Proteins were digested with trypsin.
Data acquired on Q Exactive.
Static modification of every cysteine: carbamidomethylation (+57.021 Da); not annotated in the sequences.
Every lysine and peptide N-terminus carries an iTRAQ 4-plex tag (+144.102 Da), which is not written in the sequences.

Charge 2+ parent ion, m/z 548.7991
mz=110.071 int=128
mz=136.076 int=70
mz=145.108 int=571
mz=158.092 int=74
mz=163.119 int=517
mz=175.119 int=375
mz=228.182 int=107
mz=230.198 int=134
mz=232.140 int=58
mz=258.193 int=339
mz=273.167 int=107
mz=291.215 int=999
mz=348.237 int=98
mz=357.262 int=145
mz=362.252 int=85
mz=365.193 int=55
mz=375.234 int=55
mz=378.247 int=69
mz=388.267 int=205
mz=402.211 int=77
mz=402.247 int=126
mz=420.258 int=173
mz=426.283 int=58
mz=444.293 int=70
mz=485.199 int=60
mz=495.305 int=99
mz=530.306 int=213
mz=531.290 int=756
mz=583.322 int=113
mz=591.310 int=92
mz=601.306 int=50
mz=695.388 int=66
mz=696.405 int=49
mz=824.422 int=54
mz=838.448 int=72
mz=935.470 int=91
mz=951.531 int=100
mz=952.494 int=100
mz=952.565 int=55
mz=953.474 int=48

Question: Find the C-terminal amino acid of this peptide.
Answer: K, that is, lysine.

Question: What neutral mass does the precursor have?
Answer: The m/z less the proton mass (1.00728), all multiplied by 2, is 1095.584 Da.

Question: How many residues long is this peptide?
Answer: The peptide has 7 residues.

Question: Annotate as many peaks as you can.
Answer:
y1 291.215
y3 495.305
y5 695.388
y6 824.422
b1 273.167
b2 402.211
whole tag 145.108

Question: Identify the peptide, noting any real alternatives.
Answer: QEAEGFK
Estimated confidence: probable, 95%

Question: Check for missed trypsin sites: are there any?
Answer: No.

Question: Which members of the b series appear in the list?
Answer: b1 and b2.

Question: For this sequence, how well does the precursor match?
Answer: Compared with the calculated m/z (548.7975), the error amounts to +3.0 ppm.

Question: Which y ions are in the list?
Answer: y1, y3, y5 and y6.